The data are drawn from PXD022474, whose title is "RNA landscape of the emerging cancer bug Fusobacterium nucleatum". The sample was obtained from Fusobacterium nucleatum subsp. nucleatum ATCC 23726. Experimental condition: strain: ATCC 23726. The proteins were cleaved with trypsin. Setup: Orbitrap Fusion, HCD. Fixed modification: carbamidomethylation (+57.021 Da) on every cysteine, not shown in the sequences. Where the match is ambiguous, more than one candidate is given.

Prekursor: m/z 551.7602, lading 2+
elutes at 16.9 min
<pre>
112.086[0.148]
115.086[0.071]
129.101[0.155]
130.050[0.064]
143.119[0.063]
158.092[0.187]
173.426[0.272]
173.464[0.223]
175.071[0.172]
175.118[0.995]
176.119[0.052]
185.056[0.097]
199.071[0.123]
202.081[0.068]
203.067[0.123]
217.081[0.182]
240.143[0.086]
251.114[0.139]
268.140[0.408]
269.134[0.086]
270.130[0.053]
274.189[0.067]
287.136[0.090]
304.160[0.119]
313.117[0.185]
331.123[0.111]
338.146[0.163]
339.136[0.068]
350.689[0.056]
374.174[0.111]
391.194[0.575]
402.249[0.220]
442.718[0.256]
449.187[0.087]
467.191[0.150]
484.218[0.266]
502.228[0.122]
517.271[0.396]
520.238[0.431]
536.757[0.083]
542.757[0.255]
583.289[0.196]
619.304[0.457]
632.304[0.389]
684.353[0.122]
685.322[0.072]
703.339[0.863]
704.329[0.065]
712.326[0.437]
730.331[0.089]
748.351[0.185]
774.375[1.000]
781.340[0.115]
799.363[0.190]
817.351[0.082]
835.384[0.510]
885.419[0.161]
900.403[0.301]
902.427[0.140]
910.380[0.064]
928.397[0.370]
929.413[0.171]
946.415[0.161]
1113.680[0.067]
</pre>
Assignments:
175.118 y1 +R
304.160 y2 +E
391.194 y3 +S
520.238 y4 +E
619.304 y5 +V
748.351 y6 +E
835.384 y7 +S
268.140 b2 +[Gln->pyro-Glu]-QR
484.218 b4 +SE
583.289 b5 +V
712.326 b6 +E
799.363 b7 +S
928.397 b8 +E
158.092 y1-17
287.136 y2-17
374.174 y3-17
502.228 y4-18
730.331 y6-18
251.114 b2-17
338.146 b3-17
467.191 b4-17
781.340 b7-18
910.380 b8-18
240.143 a2
900.403 a8
542.757 p-18^2
199.071 internal SE-18
217.081 internal SE
112.086 Imm-R-17
Likeliest peptide: [Gln->pyro-Glu]-QRSEVESER
Est. probability: 99%
Modifications: cyclisation to pyroglutamate on the N-terminus
Calculated monoisotopic mass: 1101.5051 Da
Error: +0.7 ppm
Matched intensity: 54%
Backbone bonds with an ion: 7 of 8
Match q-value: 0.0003
Probable co-eluting peptide: DSQAADDQVR [z=2] - b2 203.067, y2 274.189, b3 331.123, y3 402.249, y4 517.271, y5 632.304, y6 703.339, y7 774.375